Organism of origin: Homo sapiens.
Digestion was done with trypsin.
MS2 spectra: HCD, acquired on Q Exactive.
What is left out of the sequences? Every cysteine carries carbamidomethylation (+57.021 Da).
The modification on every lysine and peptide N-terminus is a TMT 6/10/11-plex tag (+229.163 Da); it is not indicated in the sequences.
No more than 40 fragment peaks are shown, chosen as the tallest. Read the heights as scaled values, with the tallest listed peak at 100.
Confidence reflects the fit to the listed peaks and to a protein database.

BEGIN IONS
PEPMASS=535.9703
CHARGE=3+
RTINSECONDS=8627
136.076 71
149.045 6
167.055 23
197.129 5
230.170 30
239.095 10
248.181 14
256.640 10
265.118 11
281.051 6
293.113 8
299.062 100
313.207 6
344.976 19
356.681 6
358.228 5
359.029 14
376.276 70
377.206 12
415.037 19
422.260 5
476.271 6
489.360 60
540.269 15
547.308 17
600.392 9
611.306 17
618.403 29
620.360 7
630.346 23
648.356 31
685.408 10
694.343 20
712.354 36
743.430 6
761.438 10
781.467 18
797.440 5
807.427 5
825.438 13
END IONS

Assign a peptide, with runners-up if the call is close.
1) M(+15.99)YATIYELK 0.99

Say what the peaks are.
m/z 136.076: immonium Y
m/z 230.170: whole tag
m/z 265.118: int(YE-CO)
m/z 293.113: int(YE)
m/z 376.276: y1
m/z 377.206: b1
m/z 476.271: b2-CH4SO
m/z 489.360: y2
m/z 540.269: b2
m/z 547.308: b3-CH4SO
m/z 600.392: y3-H2O
m/z 611.306: b3
m/z 618.403: y3
m/z 648.356: b4-CH4SO
m/z 694.343: b4-H2O
m/z 712.354: b4
m/z 761.438: b5-CH4SO
m/z 781.467: y4
m/z 797.440: a5
m/z 807.427: b5-H2O
m/z 825.438: b5

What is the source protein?
Neutrophil gelatinase-associated lipocalin (LCN2, P80188), residues 71 to 79.

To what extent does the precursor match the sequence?
Expected m/z 535.9703; deviation +0.1 ppm.

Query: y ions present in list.
y1, y2, y3 and y4.